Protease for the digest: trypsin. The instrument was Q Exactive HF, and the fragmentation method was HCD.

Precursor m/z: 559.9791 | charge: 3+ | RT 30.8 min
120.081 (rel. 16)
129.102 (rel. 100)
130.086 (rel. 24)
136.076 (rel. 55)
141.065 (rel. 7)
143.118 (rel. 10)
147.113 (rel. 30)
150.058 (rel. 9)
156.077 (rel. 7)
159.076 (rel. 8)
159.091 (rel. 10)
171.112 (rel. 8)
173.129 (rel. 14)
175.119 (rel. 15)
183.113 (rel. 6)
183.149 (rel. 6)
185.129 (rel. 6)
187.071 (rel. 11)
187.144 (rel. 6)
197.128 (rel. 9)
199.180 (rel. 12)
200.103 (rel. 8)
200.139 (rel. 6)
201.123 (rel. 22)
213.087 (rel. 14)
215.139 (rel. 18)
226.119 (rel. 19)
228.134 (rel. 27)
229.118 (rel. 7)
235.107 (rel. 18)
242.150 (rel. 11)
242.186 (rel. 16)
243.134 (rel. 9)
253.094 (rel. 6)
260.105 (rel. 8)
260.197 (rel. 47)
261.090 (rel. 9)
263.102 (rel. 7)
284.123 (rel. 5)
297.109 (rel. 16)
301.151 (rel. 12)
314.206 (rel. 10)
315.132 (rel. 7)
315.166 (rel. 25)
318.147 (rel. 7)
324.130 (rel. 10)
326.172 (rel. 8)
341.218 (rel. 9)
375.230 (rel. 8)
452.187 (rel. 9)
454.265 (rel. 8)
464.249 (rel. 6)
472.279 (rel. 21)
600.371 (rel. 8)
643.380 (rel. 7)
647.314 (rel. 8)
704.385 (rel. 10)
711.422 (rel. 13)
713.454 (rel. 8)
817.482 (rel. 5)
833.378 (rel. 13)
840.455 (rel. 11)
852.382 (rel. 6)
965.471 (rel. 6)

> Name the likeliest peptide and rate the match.
ADHQIETGLLKPDLK, probability 99%

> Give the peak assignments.
147.113 is y1, 260.197 is y2, 472.279 is y4, 600.371 is y5, 713.454 is y6, 187.071 is b2, 324.130 is b3, 452.187 is b4, 852.382 is b8, 965.471 is b9, 129.102 is y1-H2O, 130.086 is y1-NH3, 242.186 is y2-H2O, 454.265 is y4-H2O, 159.076 is a2, 326.172 is int. PDL

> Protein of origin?
Electrogenic sodium bicarbonate cotransporter 1 (Slc4a4, O88343), residues 187 to 201.

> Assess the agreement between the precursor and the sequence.
m/z (calc) = 559.9772; error = +3.4 ppm.

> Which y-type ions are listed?
y1, y2, y4, y5 and y6.

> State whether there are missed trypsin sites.
Zero missed sites.